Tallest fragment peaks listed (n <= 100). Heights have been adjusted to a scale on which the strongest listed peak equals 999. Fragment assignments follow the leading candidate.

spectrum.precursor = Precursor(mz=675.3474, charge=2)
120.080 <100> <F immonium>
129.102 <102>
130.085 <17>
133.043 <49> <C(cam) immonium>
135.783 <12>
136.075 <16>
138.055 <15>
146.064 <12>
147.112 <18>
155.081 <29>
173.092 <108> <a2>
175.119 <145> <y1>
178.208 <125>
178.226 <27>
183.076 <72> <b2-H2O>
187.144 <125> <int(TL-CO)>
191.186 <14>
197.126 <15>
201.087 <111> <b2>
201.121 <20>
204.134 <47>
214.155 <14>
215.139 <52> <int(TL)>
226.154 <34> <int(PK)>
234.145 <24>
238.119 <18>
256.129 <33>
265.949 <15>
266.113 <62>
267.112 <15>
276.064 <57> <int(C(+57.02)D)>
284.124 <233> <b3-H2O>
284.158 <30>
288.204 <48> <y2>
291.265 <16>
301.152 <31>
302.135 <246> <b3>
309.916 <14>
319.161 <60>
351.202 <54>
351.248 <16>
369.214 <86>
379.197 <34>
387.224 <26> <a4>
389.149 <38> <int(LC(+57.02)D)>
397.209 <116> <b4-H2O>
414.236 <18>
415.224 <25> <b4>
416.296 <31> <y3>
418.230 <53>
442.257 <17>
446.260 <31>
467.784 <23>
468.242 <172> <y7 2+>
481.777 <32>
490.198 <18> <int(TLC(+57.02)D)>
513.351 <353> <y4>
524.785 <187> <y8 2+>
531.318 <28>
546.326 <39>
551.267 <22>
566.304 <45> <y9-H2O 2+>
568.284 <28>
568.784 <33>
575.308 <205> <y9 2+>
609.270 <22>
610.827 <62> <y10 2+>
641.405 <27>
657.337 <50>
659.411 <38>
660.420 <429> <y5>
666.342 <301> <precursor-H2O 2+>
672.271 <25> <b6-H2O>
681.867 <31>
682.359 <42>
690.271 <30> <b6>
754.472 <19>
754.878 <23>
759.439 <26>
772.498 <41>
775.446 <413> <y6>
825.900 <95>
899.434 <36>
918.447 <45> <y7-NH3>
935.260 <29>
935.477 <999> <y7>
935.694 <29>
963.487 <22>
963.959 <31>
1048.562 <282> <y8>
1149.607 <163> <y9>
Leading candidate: EATLC(+57.02)DFPKIR
P(correct): 0.99
Also possible: none in contention
Precursor mass error: -0.5 ppm
Share of listed intensity explained: 74%
Bond coverage: 10 of 10
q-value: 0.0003
Measured neutral mass: 1348.680 Da

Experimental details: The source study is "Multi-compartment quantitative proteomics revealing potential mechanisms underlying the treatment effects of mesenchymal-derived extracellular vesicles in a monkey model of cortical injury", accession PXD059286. Sampled organism(s): Macaca mulatta. High Select depletion of abundant plasma proteins, detergent-cocktail extraction, precipitation and on-pellet trypsin digestion (SEPOD); nano-LC on 65 cm CSH C18 column, 180 min gradient, Orbitrap Fusion Lumos DDA, 240k MS1, HCD MS2 in Orbitrap. Protein digestion was performed with trypsin. The mass spectrometer used was Orbitrap Fusion Lumos, with HCD as the fragmentation method.